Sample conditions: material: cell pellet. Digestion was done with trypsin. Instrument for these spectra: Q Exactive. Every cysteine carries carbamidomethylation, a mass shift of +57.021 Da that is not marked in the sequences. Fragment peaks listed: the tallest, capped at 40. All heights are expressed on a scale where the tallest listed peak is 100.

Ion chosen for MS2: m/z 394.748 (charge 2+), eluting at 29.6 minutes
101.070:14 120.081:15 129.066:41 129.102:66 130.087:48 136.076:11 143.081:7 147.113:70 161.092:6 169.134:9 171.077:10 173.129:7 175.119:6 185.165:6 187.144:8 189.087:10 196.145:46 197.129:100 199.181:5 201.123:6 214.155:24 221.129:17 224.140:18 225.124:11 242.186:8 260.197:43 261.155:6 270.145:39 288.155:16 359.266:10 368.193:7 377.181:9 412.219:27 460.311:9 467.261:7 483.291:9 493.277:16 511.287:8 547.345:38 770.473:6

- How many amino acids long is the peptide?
  Residues: 7.

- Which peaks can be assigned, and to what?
  147.113: y1, 260.197: y2, 359.266: y3, 460.311: y4, 547.345: y5, 129.102: y1-18, 130.087: y1-17, 242.186: y2-18, 224.140: b2-18, 225.124: b2-17, 412.219: b4-18, 511.287: b5-18, 101.070: a1, 214.155: a2, 270.145: int(STV-18), 288.155: int(STV)

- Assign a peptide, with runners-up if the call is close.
  QISTVLK
Confidence in the match: very strong

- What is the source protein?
  HAMP domain-containing protein (FUT82_10270, A0AAE6IUF3, Treponema phagedenis), residues 564 to 570 (other genes whose proteins hold it: 1).

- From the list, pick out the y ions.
  y1, y2, y3, y4 and y5.

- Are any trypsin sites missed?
  Zero.

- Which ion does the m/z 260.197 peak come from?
  m/z 260.197 corresponds to y2, i.e. the last 2 residues (LK), charge 1+.